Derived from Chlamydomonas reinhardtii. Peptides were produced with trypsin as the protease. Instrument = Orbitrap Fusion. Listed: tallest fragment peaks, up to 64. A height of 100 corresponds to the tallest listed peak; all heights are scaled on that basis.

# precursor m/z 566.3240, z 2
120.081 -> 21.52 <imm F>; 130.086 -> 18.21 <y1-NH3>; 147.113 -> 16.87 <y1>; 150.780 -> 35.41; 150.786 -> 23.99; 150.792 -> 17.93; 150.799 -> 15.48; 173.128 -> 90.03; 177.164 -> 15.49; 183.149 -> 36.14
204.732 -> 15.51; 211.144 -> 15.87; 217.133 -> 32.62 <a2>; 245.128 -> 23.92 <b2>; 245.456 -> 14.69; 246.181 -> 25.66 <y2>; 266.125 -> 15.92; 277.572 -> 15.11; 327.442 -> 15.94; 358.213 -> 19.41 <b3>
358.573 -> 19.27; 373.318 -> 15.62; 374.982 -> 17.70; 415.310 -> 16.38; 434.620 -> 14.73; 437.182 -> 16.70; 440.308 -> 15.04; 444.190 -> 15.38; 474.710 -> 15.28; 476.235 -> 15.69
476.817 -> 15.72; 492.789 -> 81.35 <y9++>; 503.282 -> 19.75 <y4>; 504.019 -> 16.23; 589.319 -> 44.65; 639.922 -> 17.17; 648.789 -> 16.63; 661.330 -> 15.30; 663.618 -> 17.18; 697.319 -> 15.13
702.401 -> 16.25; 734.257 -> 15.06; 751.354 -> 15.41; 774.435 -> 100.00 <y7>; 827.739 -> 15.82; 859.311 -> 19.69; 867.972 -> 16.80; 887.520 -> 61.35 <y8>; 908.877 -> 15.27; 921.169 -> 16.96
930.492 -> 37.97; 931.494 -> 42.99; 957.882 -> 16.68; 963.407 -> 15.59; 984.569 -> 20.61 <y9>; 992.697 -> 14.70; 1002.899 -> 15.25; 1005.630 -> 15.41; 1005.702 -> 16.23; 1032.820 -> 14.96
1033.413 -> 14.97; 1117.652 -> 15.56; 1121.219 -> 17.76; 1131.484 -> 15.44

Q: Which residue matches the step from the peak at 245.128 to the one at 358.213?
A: Subtraction gives 113.085, which matches the residue mass of leucine or isoleucine (L/I) (113.084).

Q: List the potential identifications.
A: FPIGLTEQVK [0.99]

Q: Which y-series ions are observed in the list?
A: y1, y2, y4, y7, y8 and y9.

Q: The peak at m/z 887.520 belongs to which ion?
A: Ion y8 is the peak at m/z 887.520: the last 8 residues (IGLTEQVK), charge 1+.